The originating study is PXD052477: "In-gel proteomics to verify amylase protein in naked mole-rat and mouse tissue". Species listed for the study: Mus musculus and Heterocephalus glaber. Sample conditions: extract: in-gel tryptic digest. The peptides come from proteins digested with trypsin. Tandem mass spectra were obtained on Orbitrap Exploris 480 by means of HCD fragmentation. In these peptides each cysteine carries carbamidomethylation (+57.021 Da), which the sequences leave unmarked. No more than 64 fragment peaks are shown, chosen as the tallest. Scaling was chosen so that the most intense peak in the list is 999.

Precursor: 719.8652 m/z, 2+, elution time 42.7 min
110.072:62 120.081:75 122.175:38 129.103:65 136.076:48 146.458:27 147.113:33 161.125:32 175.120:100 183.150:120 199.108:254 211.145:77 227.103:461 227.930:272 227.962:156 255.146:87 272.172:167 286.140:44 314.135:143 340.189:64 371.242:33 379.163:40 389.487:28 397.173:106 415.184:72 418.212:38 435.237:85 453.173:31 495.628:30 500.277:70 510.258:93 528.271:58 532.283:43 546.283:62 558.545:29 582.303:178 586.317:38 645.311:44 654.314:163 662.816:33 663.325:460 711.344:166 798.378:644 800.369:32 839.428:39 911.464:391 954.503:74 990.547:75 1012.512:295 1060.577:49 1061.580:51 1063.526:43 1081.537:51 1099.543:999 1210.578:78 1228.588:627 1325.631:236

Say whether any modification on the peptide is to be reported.
Yes, record deamidation on Q3.

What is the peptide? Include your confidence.
#1 IPQ[Deamidated]STLSEFYPR	confident

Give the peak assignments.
{"1099.543": "y9", "798.378": "y6", "1228.588": "y10", "227.103": "internal-PQ[Deamidated]", "663.325": "y11++", "911.464": "y7", "1012.512": "y8", "199.108": "internal-PQ[Deamidated]-CO", "1325.631": "y11", "582.303": "y4", "272.172": "y2", "711.344": "y5", "654.314": "y11-H2O++", "314.135": "internal-PQ[Deamidated]S", "183.150": "a2", "175.120": "y1", "510.258": "b5-H2O", "255.146": "y2-NH3", "435.237": "y3", "1210.578": "y10-H2O", "211.145": "b2", "120.081": "F immonium", "415.184": "internal-PQ[Deamidated]ST", "340.189": "b3", "528.271": "b5", "1081.537": "y9-H2O", "136.076": "Y immonium", "418.212": "y3-NH3"}